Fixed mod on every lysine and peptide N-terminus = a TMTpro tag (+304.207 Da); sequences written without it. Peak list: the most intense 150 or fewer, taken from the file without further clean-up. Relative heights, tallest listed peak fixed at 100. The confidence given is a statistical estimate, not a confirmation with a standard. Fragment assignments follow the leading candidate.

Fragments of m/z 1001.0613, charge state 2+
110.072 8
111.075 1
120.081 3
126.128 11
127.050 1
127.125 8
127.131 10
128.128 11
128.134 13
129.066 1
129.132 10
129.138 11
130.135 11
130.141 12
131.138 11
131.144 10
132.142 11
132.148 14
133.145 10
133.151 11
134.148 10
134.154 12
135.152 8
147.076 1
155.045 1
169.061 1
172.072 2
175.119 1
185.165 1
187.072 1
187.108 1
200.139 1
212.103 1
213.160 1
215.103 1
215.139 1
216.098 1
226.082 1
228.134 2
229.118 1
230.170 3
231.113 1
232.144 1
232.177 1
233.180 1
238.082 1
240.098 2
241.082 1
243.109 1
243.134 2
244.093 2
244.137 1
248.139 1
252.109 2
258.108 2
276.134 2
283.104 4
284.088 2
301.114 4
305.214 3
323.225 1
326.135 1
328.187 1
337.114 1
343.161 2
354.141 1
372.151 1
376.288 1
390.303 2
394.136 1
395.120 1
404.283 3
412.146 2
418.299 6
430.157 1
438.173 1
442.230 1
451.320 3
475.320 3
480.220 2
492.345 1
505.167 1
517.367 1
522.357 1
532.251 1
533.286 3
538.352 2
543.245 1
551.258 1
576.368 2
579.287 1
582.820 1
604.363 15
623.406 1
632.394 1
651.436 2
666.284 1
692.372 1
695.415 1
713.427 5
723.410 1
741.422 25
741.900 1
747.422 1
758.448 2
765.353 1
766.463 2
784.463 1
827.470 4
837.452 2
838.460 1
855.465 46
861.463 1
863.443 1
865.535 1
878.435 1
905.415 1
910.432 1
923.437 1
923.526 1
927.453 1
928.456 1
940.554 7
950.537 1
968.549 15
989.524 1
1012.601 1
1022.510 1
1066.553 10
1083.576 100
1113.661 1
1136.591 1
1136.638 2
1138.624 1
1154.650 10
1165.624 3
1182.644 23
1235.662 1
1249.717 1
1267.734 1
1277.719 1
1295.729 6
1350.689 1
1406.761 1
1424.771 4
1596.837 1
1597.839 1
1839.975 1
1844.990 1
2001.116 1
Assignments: 451.320 [y1 +K]; 538.352 [y2 +S]; 651.436 [y3 +I]; 766.463 [y4 +D]; 865.535 [y5 +V]; 1012.601 [y6 +F]; 404.283 [b1 +V]; 517.367 [b2 +L]; 632.394 [b3 +D]; 747.422 [b4 +D]; 861.463 [b5 +N]; 989.524 [b6 +Q]; 1136.591 [b7 +F]; 1235.662 [b8 +V]; 1350.689 [b9 +D]; 376.288 [a1]; 2001.116 [p]; 120.081 [immonium F]; 305.214 [whole tag]; 126.128 [reporter ion]; 127.125 [reporter ion]; 127.131 [reporter ion]; 128.128 [reporter ion]; 128.134 [reporter ion]; 129.132 [reporter ion]; 129.138 [reporter ion]; 130.135 [reporter ion]; 130.141 [reporter ion]; 131.138 [reporter ion]; 131.144 [reporter ion]; 132.142 [reporter ion]; 132.148 [reporter ion]; 133.145 [reporter ion]; 133.151 [reporter ion]; 134.148 [reporter ion]; 134.154 [reporter ion]; 135.152 [reporter ion]
Sequence: VLDDNQFVDISK
Assignment confidence: strong, 90%
Formula: C77[13C]14H147N17[15N]4O28; Theoretical neutral mass: 2000.1076 Da; Precursor mass error: +0.2 ppm; Share of listed intensity explained: 36%; From protein: Catenin alpha-3 (CTNNA3, Q9UI47); Residues: 600-611; Organism: Homo sapiens; Observed mass: 2000.108 Da; Specificity: one end was not made by the enzyme

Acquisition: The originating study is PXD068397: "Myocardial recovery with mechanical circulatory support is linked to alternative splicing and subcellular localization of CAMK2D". The sample comes from Homo sapiens. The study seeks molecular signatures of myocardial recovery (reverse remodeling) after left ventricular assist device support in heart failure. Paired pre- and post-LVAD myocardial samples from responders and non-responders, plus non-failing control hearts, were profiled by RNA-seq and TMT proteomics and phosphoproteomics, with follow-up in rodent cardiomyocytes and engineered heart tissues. Digestion of the proteins employed trypsin. What were the spectra measured on? Q Exactive HF-X. Charge deconvolution was applied to those fragments whose charge was readable.